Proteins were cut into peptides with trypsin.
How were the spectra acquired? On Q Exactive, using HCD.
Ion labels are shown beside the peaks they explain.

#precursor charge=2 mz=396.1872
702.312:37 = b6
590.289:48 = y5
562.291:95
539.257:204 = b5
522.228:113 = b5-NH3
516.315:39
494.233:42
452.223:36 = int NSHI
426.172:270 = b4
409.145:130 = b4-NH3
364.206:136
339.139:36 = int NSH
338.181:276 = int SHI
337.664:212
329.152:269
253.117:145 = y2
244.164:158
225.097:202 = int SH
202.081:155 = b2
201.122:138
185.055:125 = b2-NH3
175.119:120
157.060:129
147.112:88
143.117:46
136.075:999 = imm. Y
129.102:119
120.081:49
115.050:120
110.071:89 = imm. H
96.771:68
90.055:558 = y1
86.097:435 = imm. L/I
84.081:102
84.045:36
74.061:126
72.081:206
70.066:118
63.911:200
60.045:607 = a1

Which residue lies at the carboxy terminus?
It is alanine (A).

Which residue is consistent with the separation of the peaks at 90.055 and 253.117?
The step is 163.062; tyrosine (Y) has residue mass 163.063 and matches it.

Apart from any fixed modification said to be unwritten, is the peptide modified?
No, none to report.

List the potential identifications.
SNSHIYA
Estimated probability: 0.85
Competing matches: something else 0.15

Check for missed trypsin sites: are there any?
The peptide contains none.

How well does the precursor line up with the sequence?
Compared with the calculated m/z (396.1878), the error amounts to -1.4 ppm.

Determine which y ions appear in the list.
y1, y2 and y5.